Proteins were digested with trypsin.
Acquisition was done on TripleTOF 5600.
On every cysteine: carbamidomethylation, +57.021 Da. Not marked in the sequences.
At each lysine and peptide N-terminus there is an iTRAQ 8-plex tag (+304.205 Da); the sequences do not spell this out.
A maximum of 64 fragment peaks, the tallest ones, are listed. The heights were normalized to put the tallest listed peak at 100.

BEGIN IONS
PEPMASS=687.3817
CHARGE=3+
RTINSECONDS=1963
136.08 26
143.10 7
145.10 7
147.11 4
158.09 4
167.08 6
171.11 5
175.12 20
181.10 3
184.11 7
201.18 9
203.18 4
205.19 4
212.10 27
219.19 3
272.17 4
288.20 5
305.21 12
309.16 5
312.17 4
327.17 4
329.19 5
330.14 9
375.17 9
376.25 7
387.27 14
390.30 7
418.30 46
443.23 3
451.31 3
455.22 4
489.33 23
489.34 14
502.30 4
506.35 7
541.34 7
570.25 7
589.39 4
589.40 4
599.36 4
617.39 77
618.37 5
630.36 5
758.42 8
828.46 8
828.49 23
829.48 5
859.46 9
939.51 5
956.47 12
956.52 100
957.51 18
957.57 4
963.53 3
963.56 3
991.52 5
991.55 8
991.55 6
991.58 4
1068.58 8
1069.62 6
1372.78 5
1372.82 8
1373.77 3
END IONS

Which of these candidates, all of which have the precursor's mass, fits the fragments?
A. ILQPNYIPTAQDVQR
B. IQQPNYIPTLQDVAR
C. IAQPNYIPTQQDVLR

Best fit: C
b and y ions matched: 2 for A, 2 for B and 13 for C.

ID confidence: secure, 99%
Matched peaks: [(956.52, "y8"), (617.39, "b3"), (418.30, "b1"), (212.10, "internal PN"), (136.08, "immonium Y"), (489.33, "b2"), (828.49, "b5"), (175.12, "y1"), (387.27, "y3"), (305.21, "whole tag"), (375.17, "internal PNY"), (859.46, "y7"), (758.42, "y6"), (184.11, "internal PN-CO"), (390.30, "a1"), (991.55, "b6"), (630.36, "y5"), (288.20, "y2"), (939.51, "y8-NH3"), (327.17, "internal PTQ"), (158.09, "y1-NH3"), (589.40, "a3"), (502.30, "y4"), (963.56, "a6")]